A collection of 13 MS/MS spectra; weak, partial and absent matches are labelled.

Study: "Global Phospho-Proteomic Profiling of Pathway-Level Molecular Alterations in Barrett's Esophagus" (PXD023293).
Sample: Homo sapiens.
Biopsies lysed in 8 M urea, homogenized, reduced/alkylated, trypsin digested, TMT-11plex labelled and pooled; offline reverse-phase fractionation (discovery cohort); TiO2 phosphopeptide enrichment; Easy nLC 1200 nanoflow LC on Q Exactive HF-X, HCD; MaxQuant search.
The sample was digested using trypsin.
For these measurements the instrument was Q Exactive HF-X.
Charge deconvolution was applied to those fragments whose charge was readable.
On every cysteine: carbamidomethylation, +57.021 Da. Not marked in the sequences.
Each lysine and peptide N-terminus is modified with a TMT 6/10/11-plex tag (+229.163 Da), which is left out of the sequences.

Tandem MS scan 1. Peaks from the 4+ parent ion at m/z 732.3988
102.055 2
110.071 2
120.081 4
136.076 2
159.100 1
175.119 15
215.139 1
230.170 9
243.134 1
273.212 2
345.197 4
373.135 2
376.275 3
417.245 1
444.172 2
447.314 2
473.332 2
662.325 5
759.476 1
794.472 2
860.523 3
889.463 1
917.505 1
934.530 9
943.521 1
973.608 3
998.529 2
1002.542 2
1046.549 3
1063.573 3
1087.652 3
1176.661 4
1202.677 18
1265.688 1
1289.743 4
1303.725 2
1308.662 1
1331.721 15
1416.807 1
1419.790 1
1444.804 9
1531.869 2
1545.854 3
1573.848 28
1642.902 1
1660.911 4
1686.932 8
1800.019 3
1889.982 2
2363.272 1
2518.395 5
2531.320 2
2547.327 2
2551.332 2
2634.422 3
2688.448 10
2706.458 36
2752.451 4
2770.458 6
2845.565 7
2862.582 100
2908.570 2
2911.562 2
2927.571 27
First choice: DGKTLNDELEIIEGM(+15.99)KFDR
Posterior probability: 99%
Competing matches: none found
Mass error: -2.2 ppm
Bonds covered: 14 of 18
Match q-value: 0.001
Taxon: Homo sapiens
Labelled peaks:
102.055 2 E immonium
110.071 2 unassigned
120.081 4 F immonium
136.076 2 unassigned
159.100 1 unassigned
175.119 15 y1
215.139 1 unassigned
230.170 9 intact tag
243.134 1 unassigned
273.212 2 unassigned
345.197 4 b1
373.135 2 unassigned
376.275 3 unassigned
417.245 1 unassigned
444.172 2 unassigned
447.314 2 unassigned
473.332 2 unassigned
662.325 5 unassigned
759.476 1 b3
794.472 2 y4
860.523 3 b4
889.463 1 unassigned
917.505 1 unassigned
934.530 9 y6-CH4SO
943.521 1 unassigned
973.608 3 b5
998.529 2 y6
1002.542 2 unassigned
1046.549 3 unassigned
1063.573 3 y7-CH4SO
1087.652 3 b6
1176.661 4 y8-CH4SO
1202.677 18 b7
1265.688 1 unassigned
1289.743 4 y9-CH4SO
1303.725 2 a8
1308.662 1 unassigned
1331.721 15 b8
1416.807 1 a9
1419.790 1 unassigned
1444.804 9 b9
1531.869 2 y11-CH4SO
1545.854 3 a10
1573.848 28 b10
1642.902 1 unassigned
1660.911 4 y12-CH4SO
1686.932 8 b11
1800.019 3 b12
1889.982 2 y14-CH4SO
2363.272 1 unassigned
2518.395 5 y18-CH4SO
2531.320 2 unassigned
2547.327 2 unassigned
2551.332 2 unassigned
2634.422 3 unassigned
2688.448 10 unassigned
2706.458 36 unassigned
2752.451 4 b18
2770.458 6 unassigned
2845.565 7 unassigned
2862.582 100 unassigned
2908.570 2 unassigned
2911.562 2 unassigned
2927.571 27 unassigned

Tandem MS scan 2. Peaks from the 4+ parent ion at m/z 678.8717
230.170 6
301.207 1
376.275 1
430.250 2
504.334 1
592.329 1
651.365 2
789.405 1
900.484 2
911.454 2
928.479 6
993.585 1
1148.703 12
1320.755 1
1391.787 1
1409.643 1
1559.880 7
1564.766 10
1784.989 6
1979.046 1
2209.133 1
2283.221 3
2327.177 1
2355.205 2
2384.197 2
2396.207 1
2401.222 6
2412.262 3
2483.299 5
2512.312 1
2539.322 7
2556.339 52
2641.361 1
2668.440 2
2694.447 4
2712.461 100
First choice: AEGGGGGGRPGAPAAGDGKTEQK
Posterior probability: 90%
Competing matches: none found
Mass error: +0.6 ppm
Bonds covered: 10 of 22
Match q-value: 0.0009
Taxon: Homo sapiens
Labelled peaks:
230.170 6 intact tag
301.207 1 b1
376.275 1 y1
430.250 2 b2
504.334 1 y2
592.329 1 unassigned
651.365 2 unassigned
789.405 1 unassigned
900.484 2 a9
911.454 2 b9-NH3
928.479 6 b9
993.585 1 unassigned
1148.703 12 y6
1320.755 1 y8
1391.787 1 y9
1409.643 1 unassigned
1559.880 7 y11
1564.766 10 b17
1784.989 6 y14
1979.046 1 b19
2209.133 1 b21
2283.221 3 y21
2327.177 1 unassigned
2355.205 2 unassigned
2384.197 2 unassigned
2396.207 1 unassigned
2401.222 6 unassigned
2412.262 3 y22
2483.299 5 unassigned
2512.312 1 unassigned
2539.322 7 unassigned
2556.339 52 unassigned
2641.361 1 unassigned
2668.440 2 unassigned
2694.447 4 unassigned
2712.461 100 precursor

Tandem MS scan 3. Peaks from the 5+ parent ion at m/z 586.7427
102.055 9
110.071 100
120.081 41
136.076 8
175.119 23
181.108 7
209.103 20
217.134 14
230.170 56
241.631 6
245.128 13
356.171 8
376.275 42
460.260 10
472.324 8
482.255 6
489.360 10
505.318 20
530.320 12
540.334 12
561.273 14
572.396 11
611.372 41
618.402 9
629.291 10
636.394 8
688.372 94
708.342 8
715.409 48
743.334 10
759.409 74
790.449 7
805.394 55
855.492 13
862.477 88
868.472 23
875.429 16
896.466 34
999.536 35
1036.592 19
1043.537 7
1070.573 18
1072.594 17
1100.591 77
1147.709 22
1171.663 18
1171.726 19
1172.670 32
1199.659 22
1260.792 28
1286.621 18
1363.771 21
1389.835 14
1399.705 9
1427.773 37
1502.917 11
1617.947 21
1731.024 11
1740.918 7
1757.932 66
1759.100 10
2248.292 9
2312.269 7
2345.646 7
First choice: HDM(+15.99)NKVLDLELKGDIEK
Posterior probability: 99%
Competing matches: none found
Mass error: +0.2 ppm
Bonds covered: 14 of 16
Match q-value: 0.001
Taxon: Homo sapiens
Labelled peaks:
102.055 9 E immonium
110.071 100 H immonium
120.081 41 unassigned
136.076 8 unassigned
175.119 23 unassigned
181.108 7 unassigned
209.103 20 unassigned
217.134 14 unassigned
230.170 56 intact tag
241.631 6 b2^2+
245.128 13 unassigned
356.171 8 unassigned
376.275 42 y1
460.260 10 unassigned
472.324 8 unassigned
482.255 6 b2
489.360 10 unassigned
505.318 20 y2
530.320 12 unassigned
540.334 12 unassigned
561.273 14 unassigned
572.396 11 unassigned
611.372 41 unassigned
618.402 9 y3
629.291 10 b3
636.394 8 unassigned
688.372 94 unassigned
708.342 8 unassigned
715.409 48 unassigned
743.334 10 b4
759.409 74 unassigned
790.449 7 y5
805.394 55 unassigned
855.492 13 unassigned
862.477 88 unassigned
868.472 23 unassigned
875.429 16 unassigned
896.466 34 unassigned
999.536 35 unassigned
1036.592 19 b5-CH4SO
1043.537 7 unassigned
1070.573 18 unassigned
1072.594 17 a5
1100.591 77 b5
1147.709 22 y6
1171.663 18 a6
1171.726 19 unassigned
1172.670 32 unassigned
1199.659 22 b6
1260.792 28 y7
1286.621 18 unassigned
1363.771 21 b8-CH4SO
1389.835 14 y8
1399.705 9 unassigned
1427.773 37 b8
1502.917 11 y9
1617.947 21 y10
1731.024 11 y11
1740.918 7 unassigned
1757.932 66 unassigned
1759.100 10 unassigned
2248.292 9 b14-CH4SO
2312.269 7 b14
2345.646 7 unassigned

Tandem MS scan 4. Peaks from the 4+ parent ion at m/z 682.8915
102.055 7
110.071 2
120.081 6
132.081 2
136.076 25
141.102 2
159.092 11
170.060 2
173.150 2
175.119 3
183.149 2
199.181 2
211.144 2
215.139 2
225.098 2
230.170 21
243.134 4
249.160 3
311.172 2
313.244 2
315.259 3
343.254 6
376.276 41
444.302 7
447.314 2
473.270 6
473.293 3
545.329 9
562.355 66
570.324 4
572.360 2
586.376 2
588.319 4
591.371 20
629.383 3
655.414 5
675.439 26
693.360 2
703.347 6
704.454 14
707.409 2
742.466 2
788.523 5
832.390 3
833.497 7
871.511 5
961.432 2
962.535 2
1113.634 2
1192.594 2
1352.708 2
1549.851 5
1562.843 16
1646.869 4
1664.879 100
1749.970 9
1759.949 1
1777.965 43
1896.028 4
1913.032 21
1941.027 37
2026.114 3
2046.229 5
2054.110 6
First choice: LTFLEEDDKDLYILWK
Posterior probability: 99%
Competing matches: none found
Mass error: +0.9 ppm
Bonds covered: 14 of 15
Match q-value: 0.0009
Taxon: Homo sapiens
Labelled peaks:
102.055 7 E immonium
110.071 2 unassigned
120.081 6 F immonium
132.081 2 unassigned
136.076 25 Y immonium
141.102 2 unassigned
159.092 11 W immonium
170.060 2 unassigned
173.150 2 unassigned
175.119 3 unassigned
183.149 2 unassigned
199.181 2 unassigned
211.144 2 unassigned
215.139 2 LE-CO internal
225.098 2 unassigned
230.170 21 intact tag
243.134 4 LE internal
249.160 3 unassigned
311.172 2 unassigned
313.244 2 unassigned
315.259 3 a1
343.254 6 b1
376.276 41 y1
444.302 7 b2
447.314 2 unassigned
473.270 6 unassigned
473.293 3 DK internal
545.329 9 y2-NH3
562.355 66 y2
570.324 4 unassigned
572.360 2 unassigned
586.376 2 KDL internal
588.319 4 DDK internal
591.371 20 b3
629.383 3 unassigned
655.414 5 unassigned
675.439 26 y3
693.360 2 unassigned
703.347 6 DDKD internal
704.454 14 b4
707.409 2 unassigned
742.466 2 unassigned
788.523 5 y4
832.390 3 unassigned
833.497 7 b5
871.511 5 unassigned
961.432 2 unassigned
962.535 2 b6
1113.634 2 unassigned
1192.594 2 b8
1352.708 2 unassigned
1549.851 5 b9
1562.843 16 unassigned
1646.869 4 b10-H2O
1664.879 100 b10
1749.970 9 y10-NH3
1759.949 1 b11-H2O
1777.965 43 b11
1896.028 4 unassigned
1913.032 21 a12
1941.027 37 b12
2026.114 3 a13
2046.229 5 unassigned
2054.110 6 b13

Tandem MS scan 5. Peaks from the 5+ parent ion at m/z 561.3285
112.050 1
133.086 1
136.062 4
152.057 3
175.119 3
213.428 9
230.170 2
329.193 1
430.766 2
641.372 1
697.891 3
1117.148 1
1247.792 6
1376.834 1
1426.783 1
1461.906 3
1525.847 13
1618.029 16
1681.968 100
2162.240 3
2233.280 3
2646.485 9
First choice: KKSTDEPSEKDALQPGR
Posterior probability: 90%
Competing matches: none found
Mass error: +0.1 ppm
Bonds covered: 6 of 16
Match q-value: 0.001
Taxon: Homo sapiens
Labelled peaks:
112.050 1 unassigned
133.086 1 unassigned
136.062 4 unassigned
152.057 3 unassigned
175.119 3 y1
213.428 9 unassigned
230.170 2 intact tag
329.193 1 y3
430.766 2 unassigned
641.372 1 y6
697.891 3 unassigned
1117.148 1 b12^2+
1247.792 6 b5
1376.834 1 b6
1426.783 1 y11
1461.906 3 unassigned
1525.847 13 unassigned
1618.029 16 unassigned
1681.968 100 unassigned
2162.240 3 b11
2233.280 3 b12
2646.485 9 unassigned

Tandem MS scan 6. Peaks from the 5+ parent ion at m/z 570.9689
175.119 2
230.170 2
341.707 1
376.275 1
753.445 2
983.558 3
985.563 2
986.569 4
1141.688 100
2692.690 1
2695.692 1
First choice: TNKSPEAKPLPGKLPK
Posterior probability: 60%
Competing matches: none found
Labelled peaks:
175.119 2 unassigned
230.170 2 intact tag
341.707 1 unassigned
376.275 1 y1
753.445 2 unassigned
983.558 3 unassigned
985.563 2 unassigned
986.569 4 unassigned
1141.688 100 unassigned
2692.690 1 unassigned
2695.692 1 unassigned

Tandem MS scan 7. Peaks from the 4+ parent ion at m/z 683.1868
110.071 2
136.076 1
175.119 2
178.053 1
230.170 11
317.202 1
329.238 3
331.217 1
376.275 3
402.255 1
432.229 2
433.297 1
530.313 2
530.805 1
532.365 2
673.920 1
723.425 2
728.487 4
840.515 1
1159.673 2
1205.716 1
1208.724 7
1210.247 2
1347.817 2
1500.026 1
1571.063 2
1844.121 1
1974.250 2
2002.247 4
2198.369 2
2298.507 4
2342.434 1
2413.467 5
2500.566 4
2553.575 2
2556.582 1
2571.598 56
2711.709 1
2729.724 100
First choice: SDEKAAVAGKKPVVGK
Posterior probability: 90%
Competing matches: none found
Mass error: -0.3 ppm
Bonds covered: 9 of 15
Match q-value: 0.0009
Taxon: Homo sapiens
Labelled peaks:
110.071 2 unassigned
136.076 1 unassigned
175.119 2 unassigned
178.053 1 unassigned
230.170 11 intact tag
317.202 1 b1
329.238 3 unassigned
331.217 1 unassigned
376.275 3 y1
402.255 1 unassigned
432.229 2 b2
433.297 1 y2
530.313 2 unassigned
530.805 1 b6^2+
532.365 2 y3
673.920 1 unassigned
723.425 2 unassigned
728.487 4 y5
840.515 1 unassigned
1159.673 2 b7
1205.716 1 unassigned
1208.724 7 unassigned
1210.247 2 unassigned
1347.817 2 unassigned
1500.026 1 y8
1571.063 2 y9
1844.121 1 unassigned
1974.250 2 a11
2002.247 4 b11
2198.369 2 b13
2298.507 4 y14
2342.434 1 unassigned
2413.467 5 unassigned
2500.566 4 unassigned
2553.575 2 unassigned
2556.582 1 unassigned
2571.598 56 unassigned
2711.709 1 unassigned
2729.724 100 precursor

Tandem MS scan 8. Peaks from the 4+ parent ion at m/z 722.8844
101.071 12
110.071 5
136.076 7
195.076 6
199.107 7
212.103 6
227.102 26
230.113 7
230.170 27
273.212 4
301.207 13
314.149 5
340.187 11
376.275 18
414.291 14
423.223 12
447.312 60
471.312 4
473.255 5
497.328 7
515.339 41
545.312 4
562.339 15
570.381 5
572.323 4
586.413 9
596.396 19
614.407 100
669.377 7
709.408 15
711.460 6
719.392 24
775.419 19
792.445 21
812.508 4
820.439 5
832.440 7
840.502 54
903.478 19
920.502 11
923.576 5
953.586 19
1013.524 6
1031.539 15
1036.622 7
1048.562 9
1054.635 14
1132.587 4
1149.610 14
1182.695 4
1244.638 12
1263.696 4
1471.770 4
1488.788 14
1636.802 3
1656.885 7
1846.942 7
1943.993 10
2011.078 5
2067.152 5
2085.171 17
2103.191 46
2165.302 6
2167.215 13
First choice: QDPVYIPPISCNKDLSFGHSR
Posterior probability: 90%
Competing matches: none found
Mass error: +1.0 ppm
Bonds covered: 6 of 20
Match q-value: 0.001
Taxon: Homo sapiens
Labelled peaks:
101.071 12 Q immonium
110.071 5 H immonium
136.076 7 Y immonium
195.076 6 unassigned
199.107 7 unassigned
212.103 6 unassigned
227.102 26 unassigned
230.113 7 unassigned
230.170 27 intact tag
273.212 4 unassigned
301.207 13 unassigned
314.149 5 unassigned
340.187 11 unassigned
376.275 18 unassigned
414.291 14 unassigned
423.223 12 unassigned
447.312 60 unassigned
471.312 4 unassigned
473.255 5 b2
497.328 7 unassigned
515.339 41 unassigned
545.312 4 unassigned
562.339 15 unassigned
570.381 5 unassigned
572.323 4 unassigned
586.413 9 unassigned
596.396 19 unassigned
614.407 100 unassigned
669.377 7 b4
709.408 15 unassigned
711.460 6 unassigned
719.392 24 unassigned
775.419 19 unassigned
792.445 21 unassigned
812.508 4 unassigned
820.439 5 unassigned
832.440 7 b5
840.502 54 unassigned
903.478 19 unassigned
920.502 11 unassigned
923.576 5 unassigned
953.586 19 unassigned
1013.524 6 unassigned
1031.539 15 unassigned
1036.622 7 unassigned
1048.562 9 unassigned
1054.635 14 unassigned
1132.587 4 unassigned
1149.610 14 unassigned
1182.695 4 unassigned
1244.638 12 unassigned
1263.696 4 unassigned
1471.770 4 unassigned
1488.788 14 unassigned
1636.802 3 y12
1656.885 7 unassigned
1846.942 7 y14
1943.993 10 y15
2011.078 5 unassigned
2067.152 5 unassigned
2085.171 17 unassigned
2103.191 46 unassigned
2165.302 6 unassigned
2167.215 13 unassigned

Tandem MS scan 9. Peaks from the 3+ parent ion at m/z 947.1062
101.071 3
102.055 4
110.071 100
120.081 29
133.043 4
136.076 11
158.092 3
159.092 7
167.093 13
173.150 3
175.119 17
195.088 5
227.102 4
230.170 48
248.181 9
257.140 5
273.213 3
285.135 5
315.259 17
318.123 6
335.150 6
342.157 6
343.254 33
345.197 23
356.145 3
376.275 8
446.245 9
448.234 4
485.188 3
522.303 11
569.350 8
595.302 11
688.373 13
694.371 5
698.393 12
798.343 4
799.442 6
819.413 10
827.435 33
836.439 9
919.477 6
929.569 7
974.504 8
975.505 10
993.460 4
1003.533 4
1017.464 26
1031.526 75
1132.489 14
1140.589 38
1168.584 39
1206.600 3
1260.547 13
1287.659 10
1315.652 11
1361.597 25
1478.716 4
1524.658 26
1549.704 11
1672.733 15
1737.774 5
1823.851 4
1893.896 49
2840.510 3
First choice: LPEEEFGHFYTQDCYVFLCR
Posterior probability: 99%
Competing matches: none found
Mass error: -0.6 ppm
Bonds covered: 17 of 19
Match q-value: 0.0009
Taxon: Homo sapiens
Labelled peaks:
101.071 3 Q immonium
102.055 4 E immonium
110.071 100 H immonium
120.081 29 F immonium
133.043 4 C(cam) immonium
136.076 11 Y immonium
158.092 3 y1-NH3
159.092 7 unassigned
167.093 13 GH-CO internal
173.150 3 unassigned
175.119 17 y1
195.088 5 GH internal
227.102 4 PE internal
230.170 48 intact tag
248.181 9 unassigned
257.140 5 HF-CO internal
273.213 3 unassigned
285.135 5 HF internal
315.259 17 a1
318.123 6 y2-NH3
335.150 6 y2
342.157 6 FGH internal
343.254 33 b1
345.197 23 unassigned
356.145 3 PEE internal
376.275 8 unassigned
446.245 9 unassigned
448.234 4 y3
485.188 3 PEEE internal
522.303 11 unassigned
569.350 8 b3
595.302 11 y4
688.373 13 unassigned
694.371 5 y5
698.393 12 b4
798.343 4 unassigned
799.442 6 a5
819.413 10 unassigned
827.435 33 b5
836.439 9 unassigned
919.477 6 unassigned
929.569 7 unassigned
974.504 8 b6
975.505 10 b6 isotope
993.460 4 unassigned
1003.533 4 a7
1017.464 26 y7
1031.526 75 b7
1132.489 14 y8
1140.589 38 a8
1168.584 39 b8
1206.600 3 unassigned
1260.547 13 y9
1287.659 10 a9
1315.652 11 b9
1361.597 25 y10
1478.716 4 b10
1524.658 26 y11
1549.704 11 unassigned
1672.733 15 unassigned
1737.774 5 unassigned
1823.851 4 unassigned
1893.896 49 unassigned
2840.510 3 unassigned

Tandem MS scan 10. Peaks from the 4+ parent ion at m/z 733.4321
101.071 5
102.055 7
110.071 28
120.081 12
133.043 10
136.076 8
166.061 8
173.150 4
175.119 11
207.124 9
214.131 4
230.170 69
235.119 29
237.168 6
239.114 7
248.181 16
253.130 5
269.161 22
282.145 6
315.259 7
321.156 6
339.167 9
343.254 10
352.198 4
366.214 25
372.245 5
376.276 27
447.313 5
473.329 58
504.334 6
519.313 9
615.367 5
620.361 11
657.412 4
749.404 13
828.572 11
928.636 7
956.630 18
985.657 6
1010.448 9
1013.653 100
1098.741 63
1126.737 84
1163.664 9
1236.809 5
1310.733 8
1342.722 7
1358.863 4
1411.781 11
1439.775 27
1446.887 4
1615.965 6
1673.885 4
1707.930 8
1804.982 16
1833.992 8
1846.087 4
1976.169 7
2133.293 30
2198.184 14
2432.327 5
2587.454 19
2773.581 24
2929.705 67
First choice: KLQQGIPPSGPAGELKFEPHI
Posterior probability: 85%
Competing matches: none found
Mass error: -0.2 ppm
Bonds covered: 7 of 20
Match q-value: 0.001
Taxon: Homo sapiens
Labelled peaks:
101.071 5 Q immonium
102.055 7 E immonium
110.071 28 H immonium
120.081 12 F immonium
133.043 10 unassigned
136.076 8 unassigned
166.061 8 unassigned
173.150 4 unassigned
175.119 11 unassigned
207.124 9 unassigned
214.131 4 unassigned
230.170 69 intact tag
235.119 29 unassigned
237.168 6 unassigned
239.114 7 unassigned
248.181 16 unassigned
253.130 5 unassigned
269.161 22 y2
282.145 6 PPS internal
315.259 7 unassigned
321.156 6 unassigned
339.167 9 PPSG internal
343.254 10 unassigned
352.198 4 unassigned
366.214 25 y3
372.245 5 unassigned
376.276 27 unassigned
447.313 5 unassigned
473.329 58 unassigned
504.334 6 unassigned
519.313 9 unassigned
615.367 5 unassigned
620.361 11 unassigned
657.412 4 GELK internal
749.404 13 unassigned
828.572 11 b3
928.636 7 a4
956.630 18 b4
985.657 6 a5
1010.448 9 unassigned
1013.653 100 b5
1098.741 63 a6
1126.737 84 b6
1163.664 9 unassigned
1236.809 5 unassigned
1310.733 8 unassigned
1342.722 7 unassigned
1358.863 4 unassigned
1411.781 11 unassigned
1439.775 27 unassigned
1446.887 4 b10-H2O
1615.965 6 b12-NH3
1673.885 4 unassigned
1707.930 8 y14
1804.982 16 y15
1833.992 8 unassigned
1846.087 4 unassigned
1976.169 7 unassigned
2133.293 30 unassigned
2198.184 14 unassigned
2432.327 5 unassigned
2587.454 19 unassigned
2773.581 24 unassigned
2929.705 67 unassigned

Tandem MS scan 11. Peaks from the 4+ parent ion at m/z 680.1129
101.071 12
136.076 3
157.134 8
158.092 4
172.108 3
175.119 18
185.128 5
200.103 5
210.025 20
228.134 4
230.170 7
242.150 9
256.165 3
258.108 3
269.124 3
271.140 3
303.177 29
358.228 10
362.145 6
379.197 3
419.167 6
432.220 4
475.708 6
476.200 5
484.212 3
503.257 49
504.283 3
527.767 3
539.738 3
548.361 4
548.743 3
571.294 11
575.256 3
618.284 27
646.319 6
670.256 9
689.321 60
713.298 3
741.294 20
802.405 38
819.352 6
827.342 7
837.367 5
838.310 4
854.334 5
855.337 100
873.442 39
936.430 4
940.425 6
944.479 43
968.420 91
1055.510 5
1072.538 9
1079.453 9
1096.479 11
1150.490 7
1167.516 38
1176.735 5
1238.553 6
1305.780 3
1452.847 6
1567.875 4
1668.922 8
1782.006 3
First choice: ESCGSSVLTDFEGKDVATK
Posterior probability: 90%
Competing matches: none found
Mass error: +1.0 ppm
Bonds covered: 8 of 18
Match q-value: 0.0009
Taxon: Homo sapiens
Labelled peaks:
101.071 12 unassigned
136.076 3 unassigned
157.134 8 unassigned
158.092 4 unassigned
172.108 3 unassigned
175.119 18 unassigned
185.128 5 unassigned
200.103 5 unassigned
210.025 20 unassigned
228.134 4 unassigned
230.170 7 intact tag
242.150 9 unassigned
256.165 3 unassigned
258.108 3 unassigned
269.124 3 unassigned
271.140 3 unassigned
303.177 29 unassigned
358.228 10 unassigned
362.145 6 unassigned
379.197 3 unassigned
419.167 6 unassigned
432.220 4 unassigned
475.708 6 unassigned
476.200 5 unassigned
484.212 3 unassigned
503.257 49 unassigned
504.283 3 unassigned
527.767 3 unassigned
539.738 3 unassigned
548.361 4 y3
548.743 3 unassigned
571.294 11 unassigned
575.256 3 unassigned
618.284 27 unassigned
646.319 6 unassigned
670.256 9 unassigned
689.321 60 unassigned
713.298 3 unassigned
741.294 20 unassigned
802.405 38 unassigned
819.352 6 b6-H2O
827.342 7 unassigned
837.367 5 b6
838.310 4 unassigned
854.334 5 unassigned
855.337 100 unassigned
873.442 39 unassigned
936.430 4 b7
940.425 6 unassigned
944.479 43 unassigned
968.420 91 unassigned
1055.510 5 unassigned
1072.538 9 unassigned
1079.453 9 unassigned
1096.479 11 unassigned
1150.490 7 unassigned
1167.516 38 unassigned
1176.735 5 y7
1238.553 6 unassigned
1305.780 3 y8
1452.847 6 y9
1567.875 4 y10
1668.922 8 y11
1782.006 3 y12

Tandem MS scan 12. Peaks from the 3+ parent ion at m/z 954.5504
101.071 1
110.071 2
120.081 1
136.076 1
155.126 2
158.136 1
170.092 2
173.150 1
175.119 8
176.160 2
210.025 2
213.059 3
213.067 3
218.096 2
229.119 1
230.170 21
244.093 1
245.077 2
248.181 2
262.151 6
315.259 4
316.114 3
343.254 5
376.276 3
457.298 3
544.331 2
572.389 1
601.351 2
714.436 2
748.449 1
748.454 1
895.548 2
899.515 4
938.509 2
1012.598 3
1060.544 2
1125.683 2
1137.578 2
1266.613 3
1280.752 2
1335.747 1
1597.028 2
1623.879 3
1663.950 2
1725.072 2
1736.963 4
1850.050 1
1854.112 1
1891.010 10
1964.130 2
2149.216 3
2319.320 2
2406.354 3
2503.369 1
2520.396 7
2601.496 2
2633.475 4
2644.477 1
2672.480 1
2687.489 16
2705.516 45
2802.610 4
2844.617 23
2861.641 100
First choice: LNSGLGQLILKEEMEKESR
Posterior probability: 99%
Competing matches: none found
Mass error: -0.2 ppm
Bonds covered: 15 of 18
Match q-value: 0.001
Taxon: Homo sapiens
Labelled peaks:
101.071 1 Q immonium
110.071 2 unassigned
120.081 1 unassigned
136.076 1 unassigned
155.126 2 unassigned
158.136 1 unassigned
170.092 2 unassigned
173.150 1 unassigned
175.119 8 y1
176.160 2 unassigned
210.025 2 unassigned
213.059 3 unassigned
213.067 3 unassigned
218.096 2 unassigned
229.119 1 unassigned
230.170 21 intact tag
244.093 1 unassigned
245.077 2 unassigned
248.181 2 unassigned
262.151 6 y2
315.259 4 a1
316.114 3 unassigned
343.254 5 b1
376.276 3 unassigned
457.298 3 b2
544.331 2 b3
572.389 1 unassigned
601.351 2 b4
714.436 2 b5
748.449 1 y4
748.454 1 unassigned
895.548 2 unassigned
899.515 4 b7
938.509 2 unassigned
1012.598 3 b8
1060.544 2 unassigned
1125.683 2 b9
1137.578 2 y7
1266.613 3 y8
1280.752 2 unassigned
1335.747 1 b18-NH3^2+
1597.028 2 unassigned
1623.879 3 y9
1663.950 2 unassigned
1725.072 2 b12
1736.963 4 y10
1850.050 1 y11
1854.112 1 b13
1891.010 10 unassigned
1964.130 2 unassigned
2149.216 3 unassigned
2319.320 2 unassigned
2406.354 3 unassigned
2503.369 1 unassigned
2520.396 7 unassigned
2601.496 2 unassigned
2633.475 4 unassigned
2644.477 1 unassigned
2672.480 1 unassigned
2687.489 16 unassigned
2705.516 45 unassigned
2802.610 4 unassigned
2844.617 23 unassigned
2861.641 100 precursor

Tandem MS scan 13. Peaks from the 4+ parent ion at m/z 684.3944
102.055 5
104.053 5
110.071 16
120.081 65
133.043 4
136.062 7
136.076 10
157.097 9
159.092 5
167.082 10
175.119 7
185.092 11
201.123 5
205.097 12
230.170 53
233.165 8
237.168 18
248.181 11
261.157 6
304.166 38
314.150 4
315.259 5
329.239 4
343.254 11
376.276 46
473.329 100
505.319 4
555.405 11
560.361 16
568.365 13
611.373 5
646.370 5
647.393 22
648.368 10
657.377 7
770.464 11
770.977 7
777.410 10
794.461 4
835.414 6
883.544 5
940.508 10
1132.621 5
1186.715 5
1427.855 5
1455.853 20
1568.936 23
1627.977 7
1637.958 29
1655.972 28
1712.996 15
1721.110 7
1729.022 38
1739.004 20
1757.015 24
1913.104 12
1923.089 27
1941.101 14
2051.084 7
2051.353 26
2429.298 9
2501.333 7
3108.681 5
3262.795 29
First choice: INAELLFRPTALSTPSFSSPK
Posterior probability: 99%
Competing matches: none found
Mass error: +0.5 ppm
Bonds covered: 14 of 20
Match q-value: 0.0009
Taxon: Homo sapiens
Labelled peaks:
102.055 5 E immonium
104.053 5 unassigned
110.071 16 unassigned
120.081 65 F immonium
133.043 4 unassigned
136.062 7 unassigned
136.076 10 unassigned
157.097 9 PS-CO internal
159.092 5 unassigned
167.082 10 PS-H2O internal
175.119 7 unassigned
185.092 11 PS internal
201.123 5 LS internal
205.097 12 unassigned
230.170 53 intact tag
233.165 8 LF-CO internal
237.168 18 y2^2+
248.181 11 unassigned
261.157 6 LF internal
304.166 38 unassigned
314.150 4 unassigned
315.259 5 a1
329.239 4 unassigned
343.254 11 b1
376.276 46 y1
473.329 100 y2
505.319 4 unassigned
555.405 11 unassigned
560.361 16 y3
568.365 13 unassigned
611.373 5 unassigned
646.370 5 unassigned
647.393 22 y4
648.368 10 unassigned
657.377 7 b4
770.464 11 b5
770.977 7 unassigned
777.410 10 unassigned
794.461 4 y5
835.414 6 unassigned
883.544 5 b6
940.508 10 unassigned
1132.621 5 unassigned
1186.715 5 b8
1427.855 5 a11
1455.853 20 b11
1568.936 23 b12
1627.977 7 a13
1637.958 29 b13-H2O
1655.972 28 b13
1712.996 15 unassigned
1721.110 7 unassigned
1729.022 38 a14
1739.004 20 b14-H2O
1757.015 24 b14
1913.104 12 a16
1923.089 27 b16-H2O
1941.101 14 b16
2051.084 7 unassigned
2051.353 26 unassigned
2429.298 9 unassigned
2501.333 7 unassigned
3108.681 5 unassigned
3262.795 29 unassigned